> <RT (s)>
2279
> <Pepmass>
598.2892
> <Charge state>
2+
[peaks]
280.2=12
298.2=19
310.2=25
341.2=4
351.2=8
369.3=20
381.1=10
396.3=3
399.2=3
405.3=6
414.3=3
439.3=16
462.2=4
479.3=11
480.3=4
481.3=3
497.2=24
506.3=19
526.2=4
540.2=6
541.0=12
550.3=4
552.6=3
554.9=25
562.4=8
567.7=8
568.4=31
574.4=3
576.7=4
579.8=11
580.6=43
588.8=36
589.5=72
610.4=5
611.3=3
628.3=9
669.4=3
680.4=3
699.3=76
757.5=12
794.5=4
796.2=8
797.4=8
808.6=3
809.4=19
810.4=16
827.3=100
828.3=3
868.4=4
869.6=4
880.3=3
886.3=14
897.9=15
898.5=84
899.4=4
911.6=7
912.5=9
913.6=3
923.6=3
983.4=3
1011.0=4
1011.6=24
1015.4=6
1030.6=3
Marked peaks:
  827.3 y6
  898.5 y7
  699.3 y5
  589.5 parent-H2O 2+
  568.4 y4
  310.2 y2
  554.9 y9 2+
  1011.6 y8
  497.2 b5
  369.3 b4
  809.4 y6-H2O
  298.2 b3
  506.3 y8 2+
  439.3 y3
  886.3 b8
  757.5 b7
  280.2 b3-H2O
  479.3 b5-H2O
  628.3 b6
  351.2 b4-H2O
  1015.4 b9
  610.4 b6-H2O
  550.3 y4-H2O
  868.4 b8-H2O
  899.4 y7 13C
  828.3 y6 13C
  414.3 y6 2+
  880.3 y7-H2O
Top hit: SPLAQMEEER(+6) (99%)
Elemental formula: C42[13C]6H80N14O19S
Calculated monoisotopic mass: 1194.5646 Da
Intensity explained: 70%
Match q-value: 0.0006
Source protein: Septin-7 (Septin7, O55131)
Species: Mus musculus

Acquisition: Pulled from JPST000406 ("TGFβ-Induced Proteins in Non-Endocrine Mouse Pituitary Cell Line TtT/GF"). Source species: Mus musculus. Sample conditions: strain: TtT/GF; material: cultured cells; silac mix: vehicle (light) and SB431542 TGFβ receptor I inhibitor (heavy); fraction: fraction 3. Peptides were generated by digestion with trypsin. Data were collected on LTQ Orbitrap. Fragment m/z values are accurate only to about 0.5.